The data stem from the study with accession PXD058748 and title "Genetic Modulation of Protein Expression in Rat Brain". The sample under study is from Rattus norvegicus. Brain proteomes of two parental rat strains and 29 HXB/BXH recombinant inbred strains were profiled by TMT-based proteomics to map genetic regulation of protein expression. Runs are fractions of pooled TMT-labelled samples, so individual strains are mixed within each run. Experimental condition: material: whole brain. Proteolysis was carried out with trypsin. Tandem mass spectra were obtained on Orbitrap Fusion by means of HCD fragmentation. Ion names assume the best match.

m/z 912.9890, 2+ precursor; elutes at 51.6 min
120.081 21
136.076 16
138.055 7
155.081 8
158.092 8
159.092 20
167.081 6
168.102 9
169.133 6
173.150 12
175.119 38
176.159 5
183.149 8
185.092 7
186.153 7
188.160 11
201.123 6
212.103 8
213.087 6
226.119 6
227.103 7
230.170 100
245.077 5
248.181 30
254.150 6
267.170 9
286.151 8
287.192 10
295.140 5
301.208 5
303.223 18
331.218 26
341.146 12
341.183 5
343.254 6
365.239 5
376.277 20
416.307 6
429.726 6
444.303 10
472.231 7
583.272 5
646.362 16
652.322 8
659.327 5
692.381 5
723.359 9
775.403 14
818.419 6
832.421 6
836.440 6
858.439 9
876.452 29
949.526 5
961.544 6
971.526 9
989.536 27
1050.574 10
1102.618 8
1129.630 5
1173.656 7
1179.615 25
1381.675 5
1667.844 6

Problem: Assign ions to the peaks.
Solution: y1 +R at 175.119, y4 +YWQ at 652.322, y5 +A at 723.359, y6 +I at 836.440, y7 +L at 949.526, y8 +T at 1050.574, y9 +E at 1179.615, y11 +SD at 1381.675, b1 +[TMT6plex]-T at 331.218, b2 +I at 444.303, b4 +SD at 646.362, b5 +E at 775.403, b6 +T at 876.452, b7 +L at 989.536, b8 +I at 1102.618, b9 +A at 1173.656, y1-NH3 at 158.092, y2-NH3 at 286.151, y3-NH3 at 472.231, b6-H2O at 858.439, b7-H2O at 971.526, a1 at 303.223, a2 at 416.307, a7 at 961.544, internal IS at 201.123, internal DE at 245.077, imm. Y at 136.076, imm. W at 159.092, whole tag at 230.170

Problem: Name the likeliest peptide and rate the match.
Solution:
1) [TMT6plex]-TISDETLIAYWQR: near certain

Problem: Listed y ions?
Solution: y1, y4, y5, y6, y7, y8, y9 and y11.

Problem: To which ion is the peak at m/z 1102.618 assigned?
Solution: It is b8 at m/z 1102.618: the first 8 residues (TISDETLI), charge 1+.

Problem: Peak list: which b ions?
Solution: b1, b2, b4, b5, b6, b7, b8 and b9.

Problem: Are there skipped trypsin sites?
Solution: The peptide contains none.